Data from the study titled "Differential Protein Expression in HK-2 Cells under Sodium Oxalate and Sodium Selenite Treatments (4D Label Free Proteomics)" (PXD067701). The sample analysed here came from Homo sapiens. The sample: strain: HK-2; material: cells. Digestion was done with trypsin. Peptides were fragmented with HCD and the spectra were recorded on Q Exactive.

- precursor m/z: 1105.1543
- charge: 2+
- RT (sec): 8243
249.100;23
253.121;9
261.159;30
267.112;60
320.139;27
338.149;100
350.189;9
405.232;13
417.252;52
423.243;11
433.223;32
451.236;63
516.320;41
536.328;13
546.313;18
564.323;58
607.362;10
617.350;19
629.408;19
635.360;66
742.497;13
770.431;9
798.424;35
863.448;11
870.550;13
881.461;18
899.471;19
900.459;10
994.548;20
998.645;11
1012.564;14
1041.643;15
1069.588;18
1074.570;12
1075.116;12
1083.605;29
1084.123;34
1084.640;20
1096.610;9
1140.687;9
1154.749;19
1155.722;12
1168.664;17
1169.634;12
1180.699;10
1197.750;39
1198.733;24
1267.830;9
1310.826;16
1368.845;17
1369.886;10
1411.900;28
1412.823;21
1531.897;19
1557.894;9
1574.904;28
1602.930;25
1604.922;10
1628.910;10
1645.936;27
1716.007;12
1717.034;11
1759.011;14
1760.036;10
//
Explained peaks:
b2-H2O 249.10
y2 261.16
b2 267.11
b3-H2O 320.14
b3 338.15
y4 417.25
a4 423.24
b4-H2O 433.22
b4 451.24
y5 516.32
a5 536.33
b5-H2O 546.31
b5 564.32
a6 607.36
b6-H2O 617.35
y6 629.41
b6 635.36
y7 742.50
a7 770.43
b7 798.42
y8 870.55
b8-H2O 881.46
b8 899.47
b9-H2O 994.55
b9 1012.56
y9 1041.64
b10 1069.59
b11 1168.66
y11 1197.75
y12 1310.83
y13 1411.90
y14-NH3 1557.89
Peptide call: EHALLAYTLGVK(carb)QLIVGVNK [very likely]
Precursor error: +14.0 ppm; Cleavages seen: 16 of 19; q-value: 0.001